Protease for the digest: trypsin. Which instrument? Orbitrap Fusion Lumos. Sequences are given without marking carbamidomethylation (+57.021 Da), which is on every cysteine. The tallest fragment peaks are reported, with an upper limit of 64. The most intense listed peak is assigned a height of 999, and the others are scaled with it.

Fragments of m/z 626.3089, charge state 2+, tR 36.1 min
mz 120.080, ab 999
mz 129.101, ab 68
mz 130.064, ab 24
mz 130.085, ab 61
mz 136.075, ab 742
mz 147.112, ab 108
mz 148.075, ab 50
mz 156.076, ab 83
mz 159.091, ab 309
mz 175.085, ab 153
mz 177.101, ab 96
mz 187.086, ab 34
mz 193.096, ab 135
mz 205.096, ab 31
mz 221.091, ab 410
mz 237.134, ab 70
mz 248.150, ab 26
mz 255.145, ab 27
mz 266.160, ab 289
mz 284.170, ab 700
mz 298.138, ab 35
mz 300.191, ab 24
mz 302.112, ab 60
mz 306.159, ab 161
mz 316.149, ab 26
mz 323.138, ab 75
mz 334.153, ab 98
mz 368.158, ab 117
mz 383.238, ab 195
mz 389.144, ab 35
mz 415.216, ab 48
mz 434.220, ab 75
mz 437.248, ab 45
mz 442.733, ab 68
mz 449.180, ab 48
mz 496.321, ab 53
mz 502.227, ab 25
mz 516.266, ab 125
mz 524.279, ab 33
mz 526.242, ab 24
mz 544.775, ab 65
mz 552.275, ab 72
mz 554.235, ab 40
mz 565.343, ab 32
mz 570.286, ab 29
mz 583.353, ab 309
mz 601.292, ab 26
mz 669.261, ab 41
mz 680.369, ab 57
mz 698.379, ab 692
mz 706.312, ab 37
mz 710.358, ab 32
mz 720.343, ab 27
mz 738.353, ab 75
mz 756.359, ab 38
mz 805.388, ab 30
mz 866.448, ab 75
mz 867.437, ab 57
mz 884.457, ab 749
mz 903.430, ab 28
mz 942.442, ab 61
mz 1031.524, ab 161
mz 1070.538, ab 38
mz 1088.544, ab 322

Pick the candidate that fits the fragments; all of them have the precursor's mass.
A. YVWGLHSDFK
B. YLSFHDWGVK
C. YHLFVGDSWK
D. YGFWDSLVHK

D

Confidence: 99%
Annotated peaks: 120.08 (Imm-F), 129.10 (y1-H2O), 130.09 (y1-NH3), 136.08 (Imm-Y), 147.11 (y1), 159.09 (Imm-W), 177.10 (int. GF-CO), 193.10 (a2), 205.10 (int. GF), 221.09 (b2), 237.13 (int. VH), 266.16 (y2-H2O), 284.17 (y2), 298.14 (int. DSL-H2O), 300.19 (int. SLV), 302.11 (int. WD), 306.16 (int. FW-CO), 316.15 (int. DSL), 334.15 (int. FW), 368.16 (b3), 383.24 (y3), 389.14 (int. WDS), 415.22 (int. DSLV), 434.22 (y7-NH3^2), 437.25 (int. SLVH), 442.73 (y7^2), 449.18 (int. FWD), 496.32 (y4), 502.23 (int. WDSL), 516.27 (y8^2), 526.24 (a4), 544.78 (y9^2), 554.24 (b4), 565.34 (y5-H2O), 583.35 (y5), 669.26 (b5), 680.37 (y6-H2O), 698.38 (y6), 866.45 (y7-H2O), 867.44 (y7-NH3), 884.46 (y7), 1031.52 (y8), 1070.54 (y9-H2O), 1088.54 (y9)